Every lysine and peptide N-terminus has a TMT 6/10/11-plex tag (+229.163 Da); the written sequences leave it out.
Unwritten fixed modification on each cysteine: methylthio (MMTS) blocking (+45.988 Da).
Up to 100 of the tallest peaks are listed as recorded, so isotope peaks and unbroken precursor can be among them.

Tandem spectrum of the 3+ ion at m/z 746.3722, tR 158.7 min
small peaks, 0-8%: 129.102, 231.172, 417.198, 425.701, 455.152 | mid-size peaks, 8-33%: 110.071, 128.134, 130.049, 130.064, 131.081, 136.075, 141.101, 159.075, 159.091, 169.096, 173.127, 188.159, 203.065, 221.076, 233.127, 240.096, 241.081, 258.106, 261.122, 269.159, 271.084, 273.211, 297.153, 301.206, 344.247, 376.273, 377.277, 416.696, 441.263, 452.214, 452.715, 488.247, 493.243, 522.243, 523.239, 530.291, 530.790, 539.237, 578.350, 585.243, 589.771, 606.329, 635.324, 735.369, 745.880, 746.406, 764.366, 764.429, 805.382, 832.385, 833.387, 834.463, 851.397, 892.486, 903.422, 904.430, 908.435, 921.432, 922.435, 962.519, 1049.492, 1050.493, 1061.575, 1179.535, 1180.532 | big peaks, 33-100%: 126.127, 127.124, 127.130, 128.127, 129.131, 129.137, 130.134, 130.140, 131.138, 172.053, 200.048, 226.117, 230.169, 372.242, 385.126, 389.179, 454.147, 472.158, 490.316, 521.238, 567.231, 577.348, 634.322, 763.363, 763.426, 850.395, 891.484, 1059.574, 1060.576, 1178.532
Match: AACLESAQEPAGAWSNK
Posterior probability: 0.99
Precursor error: -3.3 ppm; Matched intensity: 70%; Measured neutral mass: 2236.095 Da
Annotation:
376.273 y1
490.316 y2
577.348 y3
763.426 y4
834.463 y5
891.484 y6
962.519 y7
1059.574 y8
530.291 y8++
301.206 b1
372.242 b2
521.238 b3
634.322 b4
763.363 b5
850.395 b6
921.432 b7
1049.492 b8
1178.532 b9
832.385 b6-H2O
903.422 b7-H2O
273.211 a1
344.247 a2
493.243 a3
606.329 a4
735.369 a5
131.081 SA-CO internal
141.101 PA-CO internal
159.075 SA internal
169.096 PA internal
226.117 PAG internal
240.096 QE-H2O internal
258.106 QE internal
297.153 PAGA internal
159.091 W immonium
230.169 cleaved tag
126.127 reporter
127.124 reporter
127.130 reporter
128.127 reporter
128.134 reporter
129.131 reporter
129.137 reporter
130.134 reporter
130.140 reporter
131.138 reporter
231.172 cleaved tag M+1
377.277 y1 M+1
522.243 b3 M+1
530.790 y8++ M+1
578.350 y3 M+1
635.324 b4 M+1
764.366 b5 M+1
764.429 y4 M+1
833.387 b6-H2O M+1
851.397 b6 M+1
892.486 y6 M+1
922.435 b7 M+1
1050.493 b8 M+1
1060.576 y8 M+1
1061.575 y8 M+2
1179.535 b9 M+1
1180.532 b9 M+2

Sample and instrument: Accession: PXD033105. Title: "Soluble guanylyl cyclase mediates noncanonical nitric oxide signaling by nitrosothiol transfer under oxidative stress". The study's record names Mus musculus and Rattus norvegicus. The digesting enzyme was trypsin. Instrument of acquisition: Q Exactive HF.